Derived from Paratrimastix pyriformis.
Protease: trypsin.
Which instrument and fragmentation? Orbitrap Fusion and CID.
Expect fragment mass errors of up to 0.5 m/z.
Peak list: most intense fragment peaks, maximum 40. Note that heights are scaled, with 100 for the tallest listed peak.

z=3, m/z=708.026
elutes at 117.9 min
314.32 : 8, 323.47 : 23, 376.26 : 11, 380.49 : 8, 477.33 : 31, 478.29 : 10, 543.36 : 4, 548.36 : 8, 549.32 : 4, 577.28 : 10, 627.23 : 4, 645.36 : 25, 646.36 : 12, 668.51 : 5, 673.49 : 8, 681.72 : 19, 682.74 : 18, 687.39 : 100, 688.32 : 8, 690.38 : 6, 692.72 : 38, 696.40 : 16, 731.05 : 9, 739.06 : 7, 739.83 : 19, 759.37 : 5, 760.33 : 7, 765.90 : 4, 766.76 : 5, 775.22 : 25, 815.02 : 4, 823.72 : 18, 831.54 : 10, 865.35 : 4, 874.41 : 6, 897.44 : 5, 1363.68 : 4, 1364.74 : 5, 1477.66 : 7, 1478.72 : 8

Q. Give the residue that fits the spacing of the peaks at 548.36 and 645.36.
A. The gap comes to 97.00. The residue that fits is proline (P), residue mass 97.05.

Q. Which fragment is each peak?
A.
477.33	y2
775.22	y11^2+
645.36	y4
323.47	y4^2+
739.83	b12^2+
681.72	y10^2+
823.72	b14^2+
646.36	y4 13C
376.26	y1
478.29	y2 13C
831.54	y12^2+
1478.72	b12 13C
380.49	y5^2+
548.36	y3
1477.66	b12
760.33	b6
759.37	y5
897.44	y13^2+
1364.74	b11 13C
1363.68	b11
765.90	y11-18^2+

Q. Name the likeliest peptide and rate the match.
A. LSEMLWGDHFFNPATK(tmt) (confidence 0.99)

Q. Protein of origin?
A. Elongation factor 2 (PAPYR_8680, A0ABQ8UCI6), residues 301 to 316 (other genes whose proteins hold it: 1).

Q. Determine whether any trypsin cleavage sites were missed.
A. No missed cleavages.

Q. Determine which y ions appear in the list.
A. y1, y2, y3, y4, y5, y10, y11, y12 and y13.